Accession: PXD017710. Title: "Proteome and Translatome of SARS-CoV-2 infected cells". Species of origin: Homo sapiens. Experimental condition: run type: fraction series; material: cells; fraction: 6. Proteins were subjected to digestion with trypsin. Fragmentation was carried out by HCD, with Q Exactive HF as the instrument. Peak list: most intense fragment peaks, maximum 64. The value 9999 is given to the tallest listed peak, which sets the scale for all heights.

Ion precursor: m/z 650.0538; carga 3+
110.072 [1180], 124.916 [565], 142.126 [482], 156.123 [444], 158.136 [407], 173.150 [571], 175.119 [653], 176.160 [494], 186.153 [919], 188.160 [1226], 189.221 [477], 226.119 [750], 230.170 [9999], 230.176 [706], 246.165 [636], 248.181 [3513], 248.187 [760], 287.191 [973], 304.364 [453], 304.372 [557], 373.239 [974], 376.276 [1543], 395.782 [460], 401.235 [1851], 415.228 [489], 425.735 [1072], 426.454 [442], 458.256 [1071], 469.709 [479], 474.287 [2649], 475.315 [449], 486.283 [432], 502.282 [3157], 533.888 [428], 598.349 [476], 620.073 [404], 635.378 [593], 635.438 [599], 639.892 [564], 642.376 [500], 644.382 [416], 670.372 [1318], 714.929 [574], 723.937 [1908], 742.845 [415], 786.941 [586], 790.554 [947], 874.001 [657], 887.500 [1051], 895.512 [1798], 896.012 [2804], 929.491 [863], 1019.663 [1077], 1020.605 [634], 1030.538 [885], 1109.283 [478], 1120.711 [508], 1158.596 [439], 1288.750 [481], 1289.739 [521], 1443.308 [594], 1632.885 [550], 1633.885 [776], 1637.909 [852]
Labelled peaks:
376.276  y1 +K(tmt)
790.554  y3 +GK(tmt)
395.782  y3²⁺
1019.663  y5 +TQ
1120.711  y6 +T
639.892  y8²⁺ +TG
723.937  y10²⁺ +PA
287.191  b1 +(tmt)-G
401.235  b2 +N
502.282  b3 +T
670.372  b5 +PA
929.491  b8 +TGT
1030.538  b9 +T
1158.596  b10 +Q
786.941  b12²⁺ +GK(tmt)
714.929  y10-H2O²⁺
373.239  a2
474.287  a3
642.376  a5
644.382  parent-NH3³⁺
230.170  cleaved tag
Interpretation: (tmt)-GNTPATGTTQGK(tmt)K(tmt) [99%]
Theoretical neutral mass: 1947.1358 Da
Share of listed intensity explained: 49%
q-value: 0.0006
Source protein: Ribosome-binding protein 1 (RRBP1, Q9P2E9)
Location: 189-201
Observed mass: 1947.140 Da
Order not shown by the fragments: P4-A5, T6-G7, G11-K12